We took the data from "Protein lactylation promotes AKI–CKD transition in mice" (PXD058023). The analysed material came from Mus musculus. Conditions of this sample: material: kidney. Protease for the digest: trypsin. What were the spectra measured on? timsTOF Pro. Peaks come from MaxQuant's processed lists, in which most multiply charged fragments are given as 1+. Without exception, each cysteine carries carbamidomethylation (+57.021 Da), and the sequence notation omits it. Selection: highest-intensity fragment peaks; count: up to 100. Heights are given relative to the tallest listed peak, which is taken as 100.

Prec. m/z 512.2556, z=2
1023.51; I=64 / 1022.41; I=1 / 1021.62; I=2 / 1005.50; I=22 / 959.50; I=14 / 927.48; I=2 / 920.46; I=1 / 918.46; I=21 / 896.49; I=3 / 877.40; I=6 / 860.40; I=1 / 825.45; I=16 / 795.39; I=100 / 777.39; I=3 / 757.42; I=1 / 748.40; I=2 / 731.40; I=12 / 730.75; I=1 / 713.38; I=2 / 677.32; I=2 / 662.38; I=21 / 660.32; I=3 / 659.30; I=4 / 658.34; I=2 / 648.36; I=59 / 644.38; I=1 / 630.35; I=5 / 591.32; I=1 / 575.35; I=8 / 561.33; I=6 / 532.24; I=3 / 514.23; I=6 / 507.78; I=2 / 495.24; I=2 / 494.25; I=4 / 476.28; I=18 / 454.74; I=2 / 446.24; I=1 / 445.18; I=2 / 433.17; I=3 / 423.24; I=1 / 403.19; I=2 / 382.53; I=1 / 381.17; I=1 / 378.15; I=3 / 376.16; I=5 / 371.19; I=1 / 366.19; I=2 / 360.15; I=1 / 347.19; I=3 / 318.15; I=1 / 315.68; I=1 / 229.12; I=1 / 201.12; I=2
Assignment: DLM(ox)SK(hib)AEK [90%]
Mods: oxidation on M3 and hydroxyisobutyrylation on K5
Molecular formula: C42H74N10O17S
Calculated monoisotopic mass: 1022.4954 Da
Mass error: +1.2 ppm
Intensity explained: 61%
Backbone bonds with an ion: 6 of 7
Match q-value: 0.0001
From protein: Phosphoglycerate kinase 1 (Pgk1, P09411)
Residues: 268-275
Order not shown by the fragments: A6-E7
Marked peaks: y(3)+ = 347.19 | y(4)+ = 561.33 | y(5)+ = 648.36 | y(6)+ = 795.39 | y(7)++ = 454.74 | b(2)+ = 229.12 | b(3)+ = 376.16 | b(5)+ = 677.32 | b(7)+ = 877.40 | y(5)-H2O+ = 630.35 | y(5)-H2O++ = 315.68 | y(6)-CH4SO+ = 731.40 | y(6)-H2O+ = 777.39 | y(7)-NH3++ = 446.24 | b(4)-H2O+ = 445.18 | b(5)-H2O+ = 659.30 | a(2)+ = 201.12 | precursor+ = 1023.51